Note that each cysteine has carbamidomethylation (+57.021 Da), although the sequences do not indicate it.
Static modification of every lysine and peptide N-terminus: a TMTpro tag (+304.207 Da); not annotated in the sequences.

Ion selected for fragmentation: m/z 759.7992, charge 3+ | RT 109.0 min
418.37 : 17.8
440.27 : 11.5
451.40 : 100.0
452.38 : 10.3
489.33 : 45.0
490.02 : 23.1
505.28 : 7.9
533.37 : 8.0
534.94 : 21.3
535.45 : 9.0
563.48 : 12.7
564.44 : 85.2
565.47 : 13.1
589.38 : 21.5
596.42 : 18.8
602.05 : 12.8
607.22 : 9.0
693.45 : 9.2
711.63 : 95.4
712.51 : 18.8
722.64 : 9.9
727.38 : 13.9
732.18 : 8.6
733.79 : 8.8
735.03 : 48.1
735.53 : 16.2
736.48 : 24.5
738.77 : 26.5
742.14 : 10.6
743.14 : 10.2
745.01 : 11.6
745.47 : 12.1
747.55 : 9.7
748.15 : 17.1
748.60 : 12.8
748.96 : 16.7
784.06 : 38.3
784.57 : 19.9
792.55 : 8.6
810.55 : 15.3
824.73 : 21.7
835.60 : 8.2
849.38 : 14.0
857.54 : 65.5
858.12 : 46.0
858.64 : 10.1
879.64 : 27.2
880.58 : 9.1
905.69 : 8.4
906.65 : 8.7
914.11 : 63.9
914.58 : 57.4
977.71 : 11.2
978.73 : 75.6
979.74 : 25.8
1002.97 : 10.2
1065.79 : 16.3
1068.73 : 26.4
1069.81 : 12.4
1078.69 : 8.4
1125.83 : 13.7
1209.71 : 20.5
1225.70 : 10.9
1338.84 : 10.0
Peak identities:
418.37,b1
451.40,y1
452.38,y1 13C
489.33,b2
533.37,b8++
534.94,y6++
563.48,y7++
564.44,y2
565.47,y2 13C
596.42,b10-H2O++
607.22,y8++
711.63,y3
712.51,y3 13C
784.06,b13++
824.73,y4
857.54,b14++
879.64,b6
880.58,b6 13C
914.11,b15++
978.73,b7
979.74,b7 13C
1065.79,b8
1068.73,y6
1069.81,y6 13C
1125.83,y7
1209.71,b10
Likeliest peptide: IAPPPVVSSGPFLFIK
Est. probability: 99%
Other possibilities: none close
PTMs: only the fixed ones
Mass error: -1.6 ppm
Intensity explained: 59%
Cleavages seen: 11 of 15
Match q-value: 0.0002
Source protein: Neuropilin-1 (NRP1, O14786)
Neutral mass: 2276.376 Da
Residues whose order the peaks leave open: P3-V6, P11-F12

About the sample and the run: Derived from Homo sapiens. Sample details: material: cultured cells; extract: OOPS interface (RNA-bound proteins); mixed conditions: mesothelioma patient-derived cell lines 7T, 8T, 13T and healthy primary control cells. Digestion: trypsin. Acquired on Orbitrap Fusion Lumos with CID. Fragment masses are of low resolution, good to about 0.5 m/z.